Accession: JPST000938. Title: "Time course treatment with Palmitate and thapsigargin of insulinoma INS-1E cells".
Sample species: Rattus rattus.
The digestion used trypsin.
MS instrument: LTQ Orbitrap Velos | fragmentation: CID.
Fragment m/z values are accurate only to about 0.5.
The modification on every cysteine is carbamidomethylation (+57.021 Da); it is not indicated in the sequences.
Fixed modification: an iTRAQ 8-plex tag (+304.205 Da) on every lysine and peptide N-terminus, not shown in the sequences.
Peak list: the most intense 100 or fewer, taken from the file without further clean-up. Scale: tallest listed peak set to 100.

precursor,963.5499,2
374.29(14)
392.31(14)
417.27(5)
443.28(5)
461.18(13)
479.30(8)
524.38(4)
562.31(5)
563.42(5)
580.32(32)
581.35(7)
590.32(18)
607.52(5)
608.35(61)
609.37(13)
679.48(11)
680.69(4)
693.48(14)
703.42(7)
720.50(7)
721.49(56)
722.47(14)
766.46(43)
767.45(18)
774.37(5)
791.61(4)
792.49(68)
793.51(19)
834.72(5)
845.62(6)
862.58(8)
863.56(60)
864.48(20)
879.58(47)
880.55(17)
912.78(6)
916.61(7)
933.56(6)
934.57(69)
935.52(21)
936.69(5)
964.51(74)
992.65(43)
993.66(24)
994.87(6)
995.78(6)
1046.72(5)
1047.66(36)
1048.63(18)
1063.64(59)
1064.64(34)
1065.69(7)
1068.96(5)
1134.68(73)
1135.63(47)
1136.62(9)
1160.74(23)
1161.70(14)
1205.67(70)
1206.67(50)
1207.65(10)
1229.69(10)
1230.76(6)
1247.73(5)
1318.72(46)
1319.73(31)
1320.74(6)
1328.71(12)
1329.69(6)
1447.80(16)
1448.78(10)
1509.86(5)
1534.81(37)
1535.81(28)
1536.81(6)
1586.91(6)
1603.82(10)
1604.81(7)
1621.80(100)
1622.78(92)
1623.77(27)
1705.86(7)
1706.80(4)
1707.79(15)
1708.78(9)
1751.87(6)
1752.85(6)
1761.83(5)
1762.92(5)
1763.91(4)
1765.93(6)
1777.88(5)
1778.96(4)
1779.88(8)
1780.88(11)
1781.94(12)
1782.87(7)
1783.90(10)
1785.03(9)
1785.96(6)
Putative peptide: SSELAAALLSVYLER, 90%
Modifications: only the fixed ones
Chemical formula: C79[13C]7H144N21[15N]O27
Theoretical neutral mass: 1925.0776 Da
Bond coverage: 12 of 14
Order not shown by the fragments: V11-Y12, L13-E14
Ion assignments: 392.31 is b1; 417.27 is y3; 461.18 is b2-H2O; 479.30 is b2; 562.31 is y4-H2O; 563.42 is y4-NH3; 580.32 is y4 or a3; 590.32 is b3-H2O; 608.35 is b3; 609.37 is b3+i; 679.48 is y5; 693.48 is a4; 703.42 is b4-H2O; 721.49 is b4; 722.47 is b4+i; 766.46 is y6; 767.45 is y6+i; 774.37 is b5-H2O; 792.49 is b5; 793.51 is b5+i; 845.62 is b6-H2O; 862.58 is y7-NH3; 863.56 is b6; 864.48 is b6+i; 879.58 is y7; 880.55 is y7+i; 916.61 is b7-H2O; 934.57 is b7; 935.52 is b7+i; 992.65 is y8; 993.66 is y8+i; 1046.72 is y9-NH3; 1047.66 is b8; 1048.63 is b8+i; 1063.64 is y9; 1064.64 is y9+i; 1134.68 is y10; 1135.63 is y10+i; 1160.74 is b9; 1161.70 is b9+i; 1205.67 is y11; 1206.67 is y11+i; 1229.69 is b10-H2O; 1247.73 is b10; 1318.72 is y12; 1319.73 is y12+i; 1447.80 is y13; 1448.78 is y13+i; 1509.86 is b12; 1534.81 is y14; 1535.81 is y14+i; 1751.87 is b14; 1752.85 is b14+i